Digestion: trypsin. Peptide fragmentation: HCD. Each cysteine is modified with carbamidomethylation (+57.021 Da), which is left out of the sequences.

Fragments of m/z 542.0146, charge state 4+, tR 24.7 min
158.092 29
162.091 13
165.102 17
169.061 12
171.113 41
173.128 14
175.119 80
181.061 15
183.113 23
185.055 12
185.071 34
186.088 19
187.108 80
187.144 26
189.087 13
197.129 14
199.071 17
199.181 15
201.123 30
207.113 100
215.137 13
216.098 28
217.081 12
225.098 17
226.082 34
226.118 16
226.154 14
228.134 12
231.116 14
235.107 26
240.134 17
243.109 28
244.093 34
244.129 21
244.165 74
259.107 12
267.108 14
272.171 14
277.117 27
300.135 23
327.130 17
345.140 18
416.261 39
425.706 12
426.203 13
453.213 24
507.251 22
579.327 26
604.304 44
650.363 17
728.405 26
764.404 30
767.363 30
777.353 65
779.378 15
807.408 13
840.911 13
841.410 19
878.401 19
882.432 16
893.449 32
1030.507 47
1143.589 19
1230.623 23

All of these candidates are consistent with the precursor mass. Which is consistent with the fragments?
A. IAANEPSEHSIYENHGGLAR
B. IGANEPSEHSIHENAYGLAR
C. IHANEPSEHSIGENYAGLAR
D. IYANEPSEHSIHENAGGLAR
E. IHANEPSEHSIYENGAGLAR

Result: B, IGANEPSEHSIHENAYGLAR. How many b and y ions match? 2 for A, 11 for B, 6 for C, 2 for D and 3 for E.

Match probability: 0.99
Labelled peaks:
158.092: y1-17
171.113: b2
175.119: y1
243.109: int. GAN
416.261: y4
579.327: y5
650.363: y6
764.404: y7
840.911: y15(2+)
841.410: y15(2+) M+1
893.449: y8
1030.507: y9
1143.589: y10
1230.623: y11